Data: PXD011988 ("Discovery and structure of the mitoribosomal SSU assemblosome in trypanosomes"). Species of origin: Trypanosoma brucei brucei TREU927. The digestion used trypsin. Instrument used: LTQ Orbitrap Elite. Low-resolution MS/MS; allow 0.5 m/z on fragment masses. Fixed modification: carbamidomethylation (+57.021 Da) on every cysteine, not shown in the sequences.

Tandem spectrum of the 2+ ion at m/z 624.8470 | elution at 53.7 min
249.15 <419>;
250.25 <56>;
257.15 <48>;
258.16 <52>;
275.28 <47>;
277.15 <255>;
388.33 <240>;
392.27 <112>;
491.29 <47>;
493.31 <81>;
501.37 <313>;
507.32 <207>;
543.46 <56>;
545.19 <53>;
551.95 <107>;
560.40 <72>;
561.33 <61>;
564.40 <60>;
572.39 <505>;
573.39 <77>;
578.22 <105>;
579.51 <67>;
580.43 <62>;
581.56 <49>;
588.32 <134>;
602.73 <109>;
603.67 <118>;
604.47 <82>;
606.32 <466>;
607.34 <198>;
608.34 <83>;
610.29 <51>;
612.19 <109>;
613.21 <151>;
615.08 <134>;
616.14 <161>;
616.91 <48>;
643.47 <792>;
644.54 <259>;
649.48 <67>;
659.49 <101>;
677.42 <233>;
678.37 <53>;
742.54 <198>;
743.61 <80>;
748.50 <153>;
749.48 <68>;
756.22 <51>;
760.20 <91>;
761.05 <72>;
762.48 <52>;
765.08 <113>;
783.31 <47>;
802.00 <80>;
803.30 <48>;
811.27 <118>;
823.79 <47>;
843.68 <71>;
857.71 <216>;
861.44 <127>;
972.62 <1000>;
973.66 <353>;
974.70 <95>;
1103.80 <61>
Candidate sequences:
#1 YLDDVAALLQK - very strong, 99%
Modifications: none; Elemental formula: C57H93N13O18; Calculated mass: 1247.6762 Da; Precursor mass error: +2.6 ppm; Matched intensity: 71%; Bond coverage: 9 of 10; Source protein: RNA helicase (Tb04.2H8.840, Q583X9); Location: 737-747
What each peak is: 249.15 [a_2] | 257.15 [y_2-H2O] | 258.16 [y_2-NH3] | 275.28 [y_2] | 277.15 [b_2] | 388.33 [y_3] | 392.27 [b_3] | 501.37 [y_4] | 507.32 [b_4] | 543.46 [y_10(2+)] | 572.39 [y_5] | 573.39 [y_5 M+1] | 588.32 [b_5-H2O] | 606.32 [b_5] | 607.34 [b_5 M+1] | 616.14 [precursor-H2O(2+)] | 643.47 [y_6] | 644.54 [y_6 M+1] | 649.48 [a_6] | 677.42 [b_6] | 678.37 [b_6 M+1] | 742.54 [y_7] | 743.61 [y_7 M+1] | 748.50 [b_7] | 749.48 [b_7 M+1] | 857.71 [y_8] | 861.44 [b_8] | 972.62 [y_9] | 973.66 [y_9 M+1]